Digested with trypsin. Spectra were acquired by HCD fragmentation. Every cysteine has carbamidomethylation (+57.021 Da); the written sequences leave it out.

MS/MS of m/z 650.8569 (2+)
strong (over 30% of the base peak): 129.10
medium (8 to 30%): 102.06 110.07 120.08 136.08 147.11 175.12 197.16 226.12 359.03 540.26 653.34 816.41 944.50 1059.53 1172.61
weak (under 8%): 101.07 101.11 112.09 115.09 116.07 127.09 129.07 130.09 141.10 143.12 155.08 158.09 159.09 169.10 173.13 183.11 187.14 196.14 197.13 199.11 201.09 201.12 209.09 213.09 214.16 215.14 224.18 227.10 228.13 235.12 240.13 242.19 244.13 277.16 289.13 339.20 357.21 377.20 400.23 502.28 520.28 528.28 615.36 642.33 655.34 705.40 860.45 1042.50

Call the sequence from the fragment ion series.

The precursor ion (m/z 650.8569, charge 2+) has a neutral mass of 1299.699 Da.

Reading the y ions from the C-terminus, with water plus a proton (19.018) as the start:
y1 175.12: +156.10 = R
y3 377.20: +202.08 = a gap consistent with A + M, or T + T
y4 540.26: +163.06 = Y
y5 653.34: +113.08 = L/I
y6 816.41: +163.07 = Y
y7 944.50: +128.09 = K
y8 1059.53: +115.03 = D
y9 1172.61: +113.08 = L/I
From the final y ion to the whole peptide (MH+): 128.10 = K

Reading the b ions from the N-terminus, with a proton (1.007) as the start:
b2 242.19: +241.18 = a gap consistent with K + L/I
b3 357.21: +115.02 = D

These singly charged ions give only part of the sequence: KLDKYLY{202.08}R. L stands for leucine or isoleucine, which have the same mass.

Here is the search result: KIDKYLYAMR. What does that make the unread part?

Gap 202.08 -> AM (202.078)
The whole peptide comes to 1299.701 Da, against 1299.699 measured.

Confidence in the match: near certain, 99%
Assignments: a1 at 101.11 | Imm-R-NH3 at 112.09 | Imm-Y at 136.08 | y1-NH3 at 158.09 | y1 at 175.12 | b2-H2O at 224.18 | b2 at 242.19 | y2-NH3 at 289.13 | b3-H2O at 339.20 | b3 at 357.21 | y3 at 377.20 | y4 at 540.26 | y5 at 653.34 | y6 at 816.41 | y7 at 944.50 | y8-NH3 at 1042.50 | y8 at 1059.53 | y9 at 1172.61